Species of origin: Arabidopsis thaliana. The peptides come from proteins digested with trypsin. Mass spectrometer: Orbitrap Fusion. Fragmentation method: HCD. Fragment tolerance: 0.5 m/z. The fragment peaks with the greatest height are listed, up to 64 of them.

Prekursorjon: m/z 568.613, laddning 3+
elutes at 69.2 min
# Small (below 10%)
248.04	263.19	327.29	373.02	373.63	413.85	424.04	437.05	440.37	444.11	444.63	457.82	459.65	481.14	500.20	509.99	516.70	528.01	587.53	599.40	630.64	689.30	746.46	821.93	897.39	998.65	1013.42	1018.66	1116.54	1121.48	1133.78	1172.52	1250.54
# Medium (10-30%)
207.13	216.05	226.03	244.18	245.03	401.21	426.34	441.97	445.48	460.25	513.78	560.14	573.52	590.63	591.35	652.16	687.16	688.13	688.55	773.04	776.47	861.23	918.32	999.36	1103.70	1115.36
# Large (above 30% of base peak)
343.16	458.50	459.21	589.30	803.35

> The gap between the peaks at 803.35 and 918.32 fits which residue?
The gap comes to 114.97. The residue that fits is aspartate (D), residue mass 115.03.

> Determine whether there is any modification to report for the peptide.
No reportable modification.

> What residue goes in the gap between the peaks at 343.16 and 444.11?
Subtraction gives 100.95, which matches the residue mass of threonine (T) (101.05).

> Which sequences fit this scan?
NEVTAGDVDDVMGILR
Reliability: confident

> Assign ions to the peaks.
216.05,a2
226.03,b2-H2O
244.18,b2
343.16,b3
401.21,y3
444.11,b4
458.50,y4
589.30,y5
630.64,y12++
652.16,b13++
687.16,b7
688.13,b7 13C
688.55,y6
803.35,y7
918.32,y8
1115.36,b11
1116.54,b11 13C
1172.52,y11-NH3

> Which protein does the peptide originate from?
Uncharacterized protein (AXX17_At3g04370, A0A178V5M3), residues 86 to 101; the same sequence is also encoded elsewhere (other genes: 3).

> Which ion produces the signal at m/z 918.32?
Identity of m/z 918.32: y8 - the last 8 residues (DDVMGILR), charge 1+.